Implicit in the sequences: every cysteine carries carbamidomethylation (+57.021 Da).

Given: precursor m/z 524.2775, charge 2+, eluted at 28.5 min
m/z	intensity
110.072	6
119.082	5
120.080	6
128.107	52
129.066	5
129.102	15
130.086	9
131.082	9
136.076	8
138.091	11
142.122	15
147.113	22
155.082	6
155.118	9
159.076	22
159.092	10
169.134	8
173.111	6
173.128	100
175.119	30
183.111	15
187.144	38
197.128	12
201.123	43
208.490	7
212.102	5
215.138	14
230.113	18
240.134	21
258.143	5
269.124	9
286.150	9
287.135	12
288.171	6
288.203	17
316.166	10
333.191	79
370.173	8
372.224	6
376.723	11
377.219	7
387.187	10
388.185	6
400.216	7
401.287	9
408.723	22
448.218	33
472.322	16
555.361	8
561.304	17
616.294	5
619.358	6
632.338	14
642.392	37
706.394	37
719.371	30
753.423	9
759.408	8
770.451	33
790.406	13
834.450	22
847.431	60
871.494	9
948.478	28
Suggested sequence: VTGASAIDWK
Match probability: 99%
Error: +0.8 ppm
Intensity explained: 53%
Bonds covered: 9 of 9
Observed mass: 1046.540 Da
Residues whose order the peaks leave open: none
Assignments: 147.113 is y1, 333.191 is y2, 448.218 is y3, 561.304 is y4, 632.338 is y5, 719.371 is y6, 790.406 is y7, 847.431 is y8, 948.478 is y9, 201.123 is b2, 258.143 is b3, 129.102 is y1-H2O, 130.086 is y1-NH3, 316.166 is y2-NH3, 183.111 is b2-H2O, 240.134 is b3-H2O, 173.128 is a2, 129.066 is internal GA, 131.082 is internal TG-CO, 159.076 is internal TG, 212.102 is internal TGA-H2O, 230.113 is internal TGA, 287.135 is internal GASA, 387.187 is internal SAID, 159.092 is imm. W

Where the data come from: Digest: trypsin. Spectra were acquired by HCD fragmentation; the instrument was Q Exactive.